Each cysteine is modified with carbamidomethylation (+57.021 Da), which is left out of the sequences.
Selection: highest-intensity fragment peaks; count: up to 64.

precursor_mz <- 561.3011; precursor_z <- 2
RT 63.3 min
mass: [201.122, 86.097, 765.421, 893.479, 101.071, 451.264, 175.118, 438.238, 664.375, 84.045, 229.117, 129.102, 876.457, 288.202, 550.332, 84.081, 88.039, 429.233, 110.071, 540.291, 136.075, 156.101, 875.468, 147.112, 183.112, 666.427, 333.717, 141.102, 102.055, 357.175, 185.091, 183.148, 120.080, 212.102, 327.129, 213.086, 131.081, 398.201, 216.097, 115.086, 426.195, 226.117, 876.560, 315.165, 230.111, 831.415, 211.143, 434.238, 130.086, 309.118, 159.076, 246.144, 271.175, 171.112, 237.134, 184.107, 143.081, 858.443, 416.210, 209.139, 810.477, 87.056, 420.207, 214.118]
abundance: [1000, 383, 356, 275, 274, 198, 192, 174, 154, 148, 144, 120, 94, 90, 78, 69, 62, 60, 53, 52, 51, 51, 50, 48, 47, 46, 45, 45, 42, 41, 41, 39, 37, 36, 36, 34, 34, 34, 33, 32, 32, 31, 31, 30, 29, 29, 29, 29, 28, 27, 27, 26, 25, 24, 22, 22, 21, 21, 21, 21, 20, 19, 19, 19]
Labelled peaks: Imm-Q-NH3 at 84.045, Imm-L/I at 86.097, Imm-N at 87.056, a1 at 88.039, Imm-Q at 101.071, Imm-Y at 136.075, y1 at 175.118, a2 at 201.122, internal QT-H2O at 212.102, internal NV at 214.118, internal TN at 216.097, b2 at 229.117, internal QT at 230.111, y2-NH3 at 271.175, y2 at 288.202, internal TNV at 315.165, b3 at 357.175, y3-NH3 at 434.238, y7-H2O++ at 438.238, y3 at 451.264, y4 at 550.332, y5 at 664.375, y6 at 765.421, y7-H2O at 875.468, y7-NH3 at 876.457, y7 at 893.479
Matches:
1) DIQTNVYIR, probability 99%
Monoisotopic mass: 1120.5877 Da
Bond coverage: 7 of 8
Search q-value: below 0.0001
Protein: 26S proteasome non-ATPase regulatory subunit 8 (PSMD8, A0A671XM59)
Taxon: Sparus aurata
Residues the ladder does not order: D1-I2

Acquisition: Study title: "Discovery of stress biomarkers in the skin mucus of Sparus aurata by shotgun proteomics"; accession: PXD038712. The sample is from Sparus aurata. Peptides were generated by digestion with trypsin. The instrument was Q Exactive.